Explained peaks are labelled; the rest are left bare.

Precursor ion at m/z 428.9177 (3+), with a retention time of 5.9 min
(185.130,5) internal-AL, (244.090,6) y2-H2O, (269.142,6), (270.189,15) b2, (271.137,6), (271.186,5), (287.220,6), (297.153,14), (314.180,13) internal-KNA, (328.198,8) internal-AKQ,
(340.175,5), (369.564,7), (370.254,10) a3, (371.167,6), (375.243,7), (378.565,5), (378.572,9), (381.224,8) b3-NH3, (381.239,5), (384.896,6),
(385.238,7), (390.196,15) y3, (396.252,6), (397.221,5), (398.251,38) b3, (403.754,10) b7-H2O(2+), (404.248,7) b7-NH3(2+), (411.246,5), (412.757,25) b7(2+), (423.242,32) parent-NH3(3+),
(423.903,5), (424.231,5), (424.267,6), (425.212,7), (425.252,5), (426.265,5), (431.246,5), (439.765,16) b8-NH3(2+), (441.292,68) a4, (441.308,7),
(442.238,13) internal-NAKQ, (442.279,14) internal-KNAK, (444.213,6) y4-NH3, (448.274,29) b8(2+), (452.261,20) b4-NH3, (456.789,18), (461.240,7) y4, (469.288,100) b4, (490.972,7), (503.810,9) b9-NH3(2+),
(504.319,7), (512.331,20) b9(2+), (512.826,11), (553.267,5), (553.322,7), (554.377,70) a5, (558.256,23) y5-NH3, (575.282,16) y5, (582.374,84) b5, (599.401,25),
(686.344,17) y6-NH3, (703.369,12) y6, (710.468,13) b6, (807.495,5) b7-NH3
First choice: RLQALKNAKQD
Certainty: 99%
Intensity explained: 76%
Bond coverage: 8 of 10
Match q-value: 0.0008
Protein: CAAX prenyl protease 1 homolog (Zmpste24, Q80W54)
Residues: 465-475
Organism: Mus musculus
Precursor neutral mass: 1283.731 Da
Residues whose order the peaks leave open: R1-L2, Q10-D11

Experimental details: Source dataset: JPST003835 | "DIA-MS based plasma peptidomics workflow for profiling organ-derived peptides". Sampled organism(s): Mus musculus. Keep in mind that nobody digested this sample with a protease before measuring it. The instrument in this experiment was timsTOF HT.